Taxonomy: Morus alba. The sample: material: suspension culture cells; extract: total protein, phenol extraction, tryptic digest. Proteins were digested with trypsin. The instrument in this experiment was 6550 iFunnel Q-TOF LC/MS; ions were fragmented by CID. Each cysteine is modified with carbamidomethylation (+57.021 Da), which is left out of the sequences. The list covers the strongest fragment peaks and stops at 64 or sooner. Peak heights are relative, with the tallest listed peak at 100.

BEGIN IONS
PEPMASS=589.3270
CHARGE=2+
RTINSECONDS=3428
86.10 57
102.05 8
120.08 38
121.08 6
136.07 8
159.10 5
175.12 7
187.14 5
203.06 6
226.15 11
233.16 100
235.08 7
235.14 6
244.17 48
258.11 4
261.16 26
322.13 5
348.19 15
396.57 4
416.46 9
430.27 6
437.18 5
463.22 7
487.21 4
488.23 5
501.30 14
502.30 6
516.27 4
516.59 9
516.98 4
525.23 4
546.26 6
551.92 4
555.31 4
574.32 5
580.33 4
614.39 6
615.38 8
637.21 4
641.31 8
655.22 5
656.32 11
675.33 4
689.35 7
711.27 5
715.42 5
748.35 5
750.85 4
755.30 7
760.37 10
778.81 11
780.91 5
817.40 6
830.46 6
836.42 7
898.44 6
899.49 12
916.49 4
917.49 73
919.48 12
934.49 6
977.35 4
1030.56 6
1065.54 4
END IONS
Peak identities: 244.17 y2 +PK | 430.27 y4 +SV | 501.30 y5 +A | 614.39 y6 +L | 715.42 y7 +T | 830.46 y8 +D | 917.49 y9 +S | 1030.56 y10 +I | 261.16 b2 +FI | 348.19 b3 +S | 463.22 b4 +D | 934.49 b9 | 226.15 y2-H2O | 899.49 y9-H2O | 546.26 b5-H2O | 817.40 b8-H2O | 916.49 b9-H2O | 233.16 a2 | 580.33 parent-H2O++ | 86.10 imm(L/I) | 120.08 imm(F)
Suggested sequence: FISDTLASVPK
Posterior probability: 0.99
Mods: none | Calculated monoisotopic mass: 1176.6390 Da | Backbone bonds with an ion: 8 of 10 | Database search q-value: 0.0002 | Order taken from the database: S8-V9, P10-K11